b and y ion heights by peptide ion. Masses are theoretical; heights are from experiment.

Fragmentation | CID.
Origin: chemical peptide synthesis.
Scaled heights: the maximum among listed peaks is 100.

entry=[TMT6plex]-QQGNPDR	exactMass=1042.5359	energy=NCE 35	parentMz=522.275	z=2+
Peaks
* 175.119/33 = y1
* 358.229/12 = b1
* 387.199/7 = y3
* 486.287/12 = b2
* 501.242/9 = y4
* 543.309/6 = b3
* 558.263/7 = y5
* 657.352/42 = b4
* 686.322/10 = y6
* 754.405/1 = b5
* 869.431/100 = b6

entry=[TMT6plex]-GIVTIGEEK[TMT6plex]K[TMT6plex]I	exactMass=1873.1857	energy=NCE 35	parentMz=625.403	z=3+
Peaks
* 287.192/23 = b1
* 400.276/42 = b2
* 423.812/78 = y3++
* 488.334/95 = y4++
* 489.360/29 = y2
* 499.344/34 = b3
* 552.855/11 = y5++
* 581.366/95 = y6++
* 600.392/37 = b4
* 637.908/15 = y7++
* 688.432/78 = y8++
* 693.424/31 = b9++
* 713.476/26 = b5
* 737.966/100 = y9++
* 770.497/13 = b6
* 794.508/50 = y10++
* 846.618/8 = y3
* 872.053/4 = b10++
* 899.540/35 = b7
* 975.660/7 = y4
* 1028.583/20 = b8
* 1104.703/4 = y5
* 1161.724/20 = y6
* 1274.808/4 = y7
* 1375.856/4 = y8

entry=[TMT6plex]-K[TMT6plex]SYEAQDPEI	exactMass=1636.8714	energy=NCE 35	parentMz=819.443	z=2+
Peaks
* 358.197/2 = y3
* 519.305/1 = b5++
* 583.335/4 = b6++
* 640.848/100 = b7++
* 689.374/1 = b8++
* 753.896/10 = b9++
* 966.566/2 = b4
* 1037.603/1 = b5
* 1165.662/2 = b6
* 1280.689/6 = b7

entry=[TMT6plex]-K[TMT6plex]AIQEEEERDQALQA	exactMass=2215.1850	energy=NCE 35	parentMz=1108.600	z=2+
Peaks
* 587.428/24 = b1
* 643.871/3 = b7++
* 658.465/14 = b2
* 659.299/2 = y11++
* 708.393/5 = b8++
* 771.549/13 = b3
* 786.443/13 = b9++
* 801.421/20 = y7
* 843.957/100 = b10++
* 899.608/22 = b4
* 907.986/23 = b11++
* 930.464/38 = y8
* 943.505/31 = b12++
* 1000.047/37 = b13++
* 1028.651/21 = b5
* 1059.506/12 = y9
* 1064.076/82 = b14++
* 1157.693/20 = b6
* 1188.549/15 = y10
* 1286.736/24 = b7
* 1317.592/5 = y11
* 1415.778/19 = b8
* 1445.650/7 = y12
* 1558.734/8 = y13
* 1571.879/2 = b9
* 1629.771/20 = y14
* 1686.906/7 = b10
* 1814.965/1 = b11

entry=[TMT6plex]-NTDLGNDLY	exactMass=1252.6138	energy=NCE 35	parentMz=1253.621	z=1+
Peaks
* 445.261/3 = b2
* 560.288/38 = b3
* 673.372/11 = b4
* 730.393/6 = b5
* 844.436/11 = b6
* 959.463/100 = b7
* 1072.547/41 = b8

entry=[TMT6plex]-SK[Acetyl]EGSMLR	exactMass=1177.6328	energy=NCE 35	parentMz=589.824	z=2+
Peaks
* 175.119/17 = y1
* 288.203/6 = y2
* 317.202/12 = b1
* 337.190/4 = b4++
* 346.673/2 = y6++
* 380.706/5 = b5++
* 419.243/3 = y3
* 431.726/2 = y7++
* 446.226/3 = b6++
* 487.308/32 = b2
* 502.768/4 = b7++
* 506.276/7 = y4
* 563.297/100 = y5
* 616.350/73 = b3
* 673.372/15 = b4
* 692.340/21 = y6
* 760.404/57 = b5
* 862.445/23 = y7
* 891.444/88 = b6
* 1004.528/64 = b7

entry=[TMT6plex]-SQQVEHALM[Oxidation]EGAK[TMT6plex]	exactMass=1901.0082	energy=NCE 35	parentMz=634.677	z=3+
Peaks
* 376.276/27 = y1
* 390.710/3 = y5++
* 445.261/2 = b2
* 447.313/19 = y2
* 469.748/70 = b6++
* 482.770/3 = y7++
* 504.334/61 = y3
* 505.267/100 = b7++
* 551.300/16 = y8++
* 561.809/44 = b8++
* 573.319/8 = b3
* 615.821/25 = y9++
* 672.388/14 = b4
* 699.848/50 = b10++
* 728.359/20 = b11++
* 729.385/5 = y11++
* 763.877/25 = b12++
* 780.412/34 = y5
* 801.430/48 = b5
* 893.496/23 = y6
* 938.489/14 = b6
* 964.534/11 = y7
* 1009.526/5 = b7
* 1122.610/3 = b8

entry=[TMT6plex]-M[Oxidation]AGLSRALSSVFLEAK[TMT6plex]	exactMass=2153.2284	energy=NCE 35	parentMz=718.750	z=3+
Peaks
* 376.276/33 = y1
* 447.313/67 = y2
* 576.355/67 = y3
* 659.871/33 = b11++
* 689.440/67 = y4
* 733.405/67 = b12++
* 789.947/67 = b13++
* 836.508/67 = y5
* 854.469/100 = b14++
* 889.987/67 = b15++

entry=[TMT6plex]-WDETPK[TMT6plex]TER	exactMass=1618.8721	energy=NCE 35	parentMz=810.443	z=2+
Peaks
* 304.162/2 = y2
* 405.209/2 = y3
* 416.250/14 = b1
* 430.264/3 = y5++
* 480.787/8 = y6++
* 531.276/100 = b2
* 545.309/24 = y7++
* 602.822/5 = y8++
* 608.342/5 = b6++
* 658.866/9 = b7++
* 660.319/40 = b3
* 723.387/41 = b8++
* 761.367/20 = b4
* 762.467/12 = y4
* 858.419/1 = b5
* 859.520/31 = y5
* 960.568/40 = y6
* 1089.610/68 = y7
* 1204.637/27 = y8
* 1215.677/3 = b6
* 1316.725/1 = b7
* 1445.768/22 = b8

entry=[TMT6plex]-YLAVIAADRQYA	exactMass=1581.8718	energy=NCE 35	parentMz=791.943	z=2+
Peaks
* 381.177/1 = y3
* 393.234/58 = b1
* 454.235/2 = y8++
* 503.769/2 = y9++
* 506.318/37 = b2
* 537.278/60 = y4
* 539.288/1 = y10++
* 577.355/69 = b3
* 595.830/1 = y11++
* 601.858/41 = b9++
* 652.305/18 = y5
* 665.888/26 = b10++
* 676.423/100 = b4
* 723.342/20 = y6
* 747.419/25 = b11++
* 860.544/32 = b6
* 907.463/46 = y8
* 931.581/14 = b7
* 1006.532/37 = y9
* 1046.608/47 = b8
* 1077.569/51 = y10
* 1190.653/39 = y11
* 1202.709/6 = b9
* 1330.768/1 = b10